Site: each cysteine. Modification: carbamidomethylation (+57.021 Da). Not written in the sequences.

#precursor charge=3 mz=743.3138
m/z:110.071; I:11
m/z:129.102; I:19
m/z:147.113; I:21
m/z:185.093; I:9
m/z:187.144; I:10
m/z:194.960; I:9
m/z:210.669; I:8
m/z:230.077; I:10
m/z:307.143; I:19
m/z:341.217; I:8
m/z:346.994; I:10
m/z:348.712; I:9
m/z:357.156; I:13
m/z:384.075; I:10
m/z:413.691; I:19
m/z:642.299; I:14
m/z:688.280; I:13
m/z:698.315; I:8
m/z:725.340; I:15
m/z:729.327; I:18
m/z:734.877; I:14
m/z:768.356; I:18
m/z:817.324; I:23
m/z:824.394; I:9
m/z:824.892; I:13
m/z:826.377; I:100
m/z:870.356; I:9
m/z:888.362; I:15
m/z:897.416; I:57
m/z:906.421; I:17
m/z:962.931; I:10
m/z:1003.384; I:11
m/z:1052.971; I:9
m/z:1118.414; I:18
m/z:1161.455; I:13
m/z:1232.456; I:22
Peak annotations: 147.113: y1 +K; 307.143: y2 +C; 642.299: y5 +STF; 729.327: y6 +S; 826.377: y7 +P; 413.691: y7^2; 897.416: y8 +A; 357.156: b3 +CPV; 688.280: b6 +AME; 817.324: b7 +E; 888.362: b8 +A; 1003.384: b9 +D; 1118.414: b10 +D; 1232.456: b11 +N; 129.102: y1-H2O; 870.356: b8-H2O; 185.093: int. PS; 230.077: int. DN
Peptide matches: {"CPVAMEEADDNVAPSSTFCK": "strong, 95%"}
Modified residues: only the fixed ones
Elemental formula: C91H142N24O35S3
Calculated monoisotopic mass: 2226.9232 Da
Backbone bonds with an ion: 13 of 19
Source protein: Beta-arrestin-1 (Arrb1, Q8BWG8)
Protein positions: 251-270
Organism: Mus musculus
Precursor neutral mass: 2226.920 Da

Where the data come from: Organisms in this study: Homo sapiens and Mus musculus. Mouse cerebellum lysed in 8 M urea, in-solution trypsin digestion, label-free nLC-ESI-MS/MS on Orbitrap Exploris 480; sacsin immunoprecipitation eluates from differentiated SH-SY5Y cells analysed on Q Exactive HF. Sample details: strain: C57BL/6; material: cerebellum; genotype: wild type; extract: whole tissue lysate (8 M urea); method: Orbitrap Exploris 480. Proteolytic enzyme: trypsin. Note that fragmentation was by HCD.